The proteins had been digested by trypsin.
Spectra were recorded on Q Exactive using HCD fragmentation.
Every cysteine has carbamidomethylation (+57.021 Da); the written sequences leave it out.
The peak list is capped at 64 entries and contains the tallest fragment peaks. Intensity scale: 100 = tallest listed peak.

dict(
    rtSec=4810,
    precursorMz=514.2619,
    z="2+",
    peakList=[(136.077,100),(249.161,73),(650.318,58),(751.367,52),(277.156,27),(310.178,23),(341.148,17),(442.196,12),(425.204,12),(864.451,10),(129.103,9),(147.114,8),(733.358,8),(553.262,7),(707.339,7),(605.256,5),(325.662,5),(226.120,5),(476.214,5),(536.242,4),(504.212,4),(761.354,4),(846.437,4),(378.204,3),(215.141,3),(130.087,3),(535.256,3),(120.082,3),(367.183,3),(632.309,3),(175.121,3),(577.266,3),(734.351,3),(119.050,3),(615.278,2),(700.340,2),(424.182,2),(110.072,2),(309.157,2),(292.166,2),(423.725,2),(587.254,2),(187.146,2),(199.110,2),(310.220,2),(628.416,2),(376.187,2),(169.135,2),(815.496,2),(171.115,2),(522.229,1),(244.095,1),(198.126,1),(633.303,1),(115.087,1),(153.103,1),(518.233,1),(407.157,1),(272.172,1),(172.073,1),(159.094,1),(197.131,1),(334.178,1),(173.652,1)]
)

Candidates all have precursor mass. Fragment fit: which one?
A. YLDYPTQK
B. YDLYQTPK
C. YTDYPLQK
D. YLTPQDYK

D. Count the b and y ions that match: 5 for A, 2 for B, 2 for C and 11 for D.

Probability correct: 99%
Identified fragments: 129.103 is y1-H2O; 130.087 is y1-NH3; 136.077 is immonium Y; 147.114 is y1; 171.115 is int(TP-CO); 187.146 is int(LT-CO); 197.131 is int(LT-H2O); 198.126 is int(PQ-CO); 199.110 is int(TP); 215.141 is int(LT); 226.120 is int(PQ); 244.095 is int(QD); 249.161 is a2; 277.156 is b2; 292.166 is y2-H2O; 310.178 is y2; 325.662 is y5++; 341.148 is int(PQD); 367.183 is y6-H2O++; 376.187 is y6++; 378.204 is b3; 407.157 is int(QDY); 423.725 is y7-H2O++; 425.204 is y3; 442.196 is int(TPQD); 504.212 is int(PQDY); 535.256 is y4-H2O; 536.242 is y4-NH3; 553.262 is y4; 632.309 is y5-H2O; 650.318 is y5; 700.340 is b6-H2O; 733.358 is y6-H2O; 751.367 is y6; 846.437 is y7-H2O; 864.451 is y7